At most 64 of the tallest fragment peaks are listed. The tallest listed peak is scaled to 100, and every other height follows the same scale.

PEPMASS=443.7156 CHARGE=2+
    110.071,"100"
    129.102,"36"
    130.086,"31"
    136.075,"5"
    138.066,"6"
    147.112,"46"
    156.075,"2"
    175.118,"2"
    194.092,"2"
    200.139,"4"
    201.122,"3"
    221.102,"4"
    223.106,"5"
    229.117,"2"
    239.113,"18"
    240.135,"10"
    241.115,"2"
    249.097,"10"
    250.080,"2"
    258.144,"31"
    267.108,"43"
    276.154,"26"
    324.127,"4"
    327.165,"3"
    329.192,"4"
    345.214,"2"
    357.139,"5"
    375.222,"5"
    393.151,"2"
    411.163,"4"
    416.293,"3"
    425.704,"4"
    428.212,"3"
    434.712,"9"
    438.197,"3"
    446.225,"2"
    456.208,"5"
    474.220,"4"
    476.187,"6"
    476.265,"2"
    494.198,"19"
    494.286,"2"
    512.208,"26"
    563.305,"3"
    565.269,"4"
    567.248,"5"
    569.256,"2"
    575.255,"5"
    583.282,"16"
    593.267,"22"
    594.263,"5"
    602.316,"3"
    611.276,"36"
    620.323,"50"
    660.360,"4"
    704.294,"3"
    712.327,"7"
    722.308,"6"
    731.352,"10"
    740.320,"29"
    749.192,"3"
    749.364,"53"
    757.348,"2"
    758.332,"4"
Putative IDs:
1. HEGSTVEK | very strong
PTMs: none | Precursor error: -2.9 ppm | Cleavages seen: 7 of 7 | Precursor neutral mass: 885.417 Da | Cleavage: one end was not made by the enzyme
Matched peaks: 147.112 y1 +K | 276.154 y2 +E | 375.222 y3 +V | 476.265 y4 +T | 563.305 y5 +S | 620.323 y6 +G | 749.364 y7 +E | 267.108 b2 +HE | 324.127 b3 +G | 411.163 b4 +S | 512.208 b5 +T | 611.276 b6 +V | 740.320 b7 +E | 129.102 y1-H2O | 130.086 y1-NH3 | 258.144 y2-H2O | 602.316 y6-H2O | 731.352 y7-H2O | 249.097 b2-H2O | 393.151 b4-H2O | 494.198 b5-H2O | 593.267 b6-H2O | 722.308 b7-H2O | 239.113 a2 | 583.282 a6 | 712.327 a7 | 434.712 prec-H2O²⁺ | 201.122 TV internal | 229.117 VE internal | 110.071 Imm-H

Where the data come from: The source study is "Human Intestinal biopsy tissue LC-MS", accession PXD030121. Source species: Homo sapiens. The sample: material: colon biopsy tissue; clinical group: severe ulcerative colitis; treatment: none (no infliximab history). The sample was digested using trypsin. The instrument in this experiment was Orbitrap Exploris 480; ions were fragmented by HCD.